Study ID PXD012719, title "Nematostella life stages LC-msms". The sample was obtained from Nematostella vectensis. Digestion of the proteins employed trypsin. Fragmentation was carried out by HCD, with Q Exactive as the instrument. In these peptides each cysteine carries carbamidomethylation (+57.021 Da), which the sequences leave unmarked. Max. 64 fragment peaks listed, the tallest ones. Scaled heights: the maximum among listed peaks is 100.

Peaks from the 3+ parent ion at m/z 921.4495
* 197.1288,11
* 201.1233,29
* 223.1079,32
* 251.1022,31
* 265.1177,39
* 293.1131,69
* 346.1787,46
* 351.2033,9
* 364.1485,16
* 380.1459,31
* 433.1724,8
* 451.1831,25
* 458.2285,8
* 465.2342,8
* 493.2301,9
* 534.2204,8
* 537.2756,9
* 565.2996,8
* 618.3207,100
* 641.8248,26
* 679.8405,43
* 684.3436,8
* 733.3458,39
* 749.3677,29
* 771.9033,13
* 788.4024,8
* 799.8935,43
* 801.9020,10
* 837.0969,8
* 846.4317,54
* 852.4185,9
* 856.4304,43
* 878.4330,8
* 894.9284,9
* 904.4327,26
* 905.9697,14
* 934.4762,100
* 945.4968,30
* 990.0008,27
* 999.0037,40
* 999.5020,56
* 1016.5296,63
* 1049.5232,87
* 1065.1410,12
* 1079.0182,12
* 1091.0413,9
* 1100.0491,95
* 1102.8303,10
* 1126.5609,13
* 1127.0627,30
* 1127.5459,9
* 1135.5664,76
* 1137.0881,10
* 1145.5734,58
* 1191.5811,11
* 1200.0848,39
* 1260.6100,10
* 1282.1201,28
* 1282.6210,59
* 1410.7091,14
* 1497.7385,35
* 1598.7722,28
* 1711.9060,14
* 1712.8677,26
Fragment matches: 618.3207 = y5; 733.3458 = y6; 846.4317 = y7; 945.4968 = y8; 1016.5296 = y9; 1145.5734 = y10; 1282.6210 = y11; 641.8248 = y11²⁺; 1410.7091 = y12; 1497.7385 = y13; 749.3677 = y13²⁺; 1598.7722 = y14; 799.8935 = y14²⁺; 856.4304 = y15²⁺; 905.9697 = y16²⁺; 934.4762 = y17²⁺; 999.0037 = y18²⁺; 1049.5232 = y19²⁺; 1100.0491 = y20²⁺; 1135.5664 = y21²⁺; 1200.0848 = y22²⁺; 201.1233 = b2; 493.2301 = b4; 999.5020 = y9-NH3; 990.0008 = y18-H2O²⁺; 1091.0413 = y20-H2O²⁺; 1126.5609 = y21-H2O²⁺; 1127.0627 = y21-NH3²⁺; 1191.5811 = y22-NH3²⁺; 346.1787 = b3-H2O; 465.2342 = a4; 223.1079 = SY-CO internal; 251.1022 = SY internal; 265.1177 = YE-CO internal; 293.1131 = YE internal; 364.1485 = YEA internal; 380.1459 = SYE internal; 451.1831 = SYEA internal
Possible sequences:
1) LSYEATTEGVLTSQHEAVIDSQIDR, probability 0.90
Modifications: none
Molecular formula: C117H188N32O45
Calculated mass: 2761.3406 Da
Precursor mass error: -5.1 ppm
Explained intensity: 82%
Backbone bonds with an ion: 19 of 24
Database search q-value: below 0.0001
Measured neutral mass: 2761.327 Da
Residues the ladder does not order: L1-S2, S21-R25